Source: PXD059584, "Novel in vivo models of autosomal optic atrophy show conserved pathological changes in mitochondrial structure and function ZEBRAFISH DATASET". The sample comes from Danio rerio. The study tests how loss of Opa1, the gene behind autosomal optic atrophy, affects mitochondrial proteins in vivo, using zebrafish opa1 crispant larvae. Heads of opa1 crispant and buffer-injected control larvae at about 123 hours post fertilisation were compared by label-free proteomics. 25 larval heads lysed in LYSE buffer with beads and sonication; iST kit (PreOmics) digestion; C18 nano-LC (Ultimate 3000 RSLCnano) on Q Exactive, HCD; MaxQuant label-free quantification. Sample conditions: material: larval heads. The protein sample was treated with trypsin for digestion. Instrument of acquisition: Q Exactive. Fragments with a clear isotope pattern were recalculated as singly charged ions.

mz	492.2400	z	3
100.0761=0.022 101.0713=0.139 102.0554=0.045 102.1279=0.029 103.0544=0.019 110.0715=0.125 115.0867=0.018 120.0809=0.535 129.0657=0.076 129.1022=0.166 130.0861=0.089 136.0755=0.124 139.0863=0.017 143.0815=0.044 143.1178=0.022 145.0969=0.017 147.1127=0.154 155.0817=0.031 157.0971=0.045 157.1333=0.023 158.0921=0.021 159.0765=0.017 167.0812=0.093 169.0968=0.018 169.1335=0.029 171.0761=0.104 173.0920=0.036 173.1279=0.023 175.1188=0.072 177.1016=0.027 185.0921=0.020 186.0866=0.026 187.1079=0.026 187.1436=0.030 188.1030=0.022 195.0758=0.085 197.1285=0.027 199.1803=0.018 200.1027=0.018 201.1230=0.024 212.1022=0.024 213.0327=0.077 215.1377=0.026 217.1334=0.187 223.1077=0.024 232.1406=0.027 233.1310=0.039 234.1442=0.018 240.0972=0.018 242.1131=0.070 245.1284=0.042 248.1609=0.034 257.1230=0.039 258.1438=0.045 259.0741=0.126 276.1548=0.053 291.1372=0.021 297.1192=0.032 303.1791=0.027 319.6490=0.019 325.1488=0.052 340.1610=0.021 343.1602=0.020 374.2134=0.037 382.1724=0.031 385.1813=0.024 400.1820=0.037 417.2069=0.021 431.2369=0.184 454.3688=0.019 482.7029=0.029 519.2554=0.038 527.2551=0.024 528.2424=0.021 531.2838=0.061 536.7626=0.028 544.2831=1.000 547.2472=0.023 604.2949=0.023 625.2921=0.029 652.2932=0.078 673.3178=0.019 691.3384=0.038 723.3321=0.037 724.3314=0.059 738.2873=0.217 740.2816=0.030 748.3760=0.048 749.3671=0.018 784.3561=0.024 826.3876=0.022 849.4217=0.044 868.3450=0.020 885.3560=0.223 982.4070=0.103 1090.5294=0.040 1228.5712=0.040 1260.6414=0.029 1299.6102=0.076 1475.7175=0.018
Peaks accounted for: 101.0713 a2; 120.0809 Imm-F; 129.0657 b2; 158.0921 y1-NH3; 175.1188 y1; 200.1027 int GAA; 232.1406 y2; 240.0972 b3-NH3; 242.1131 int GAP[Oxidation]; 257.1230 b3; 297.1192 b4-NH3; 303.1791 y3; 343.1602 int P[Oxidation]GAT; 374.2134 y4; 385.1813 b5; 400.1820 int P[Oxidation]GATG; 431.2369 y5; 527.2551 y6-NH3; 536.7626 y12-H2O 2+; 544.2831 y6; 547.2472 int P[Oxidation]GATGF; 748.3760 y8; 784.3561 b10; 849.4217 y9; 1090.5294 y12
Putative IDs:
1. GAQGAP[Oxidation]GATGFP[Oxidation]GAAGR - favoured
Measured neutral mass: 1473.698 Da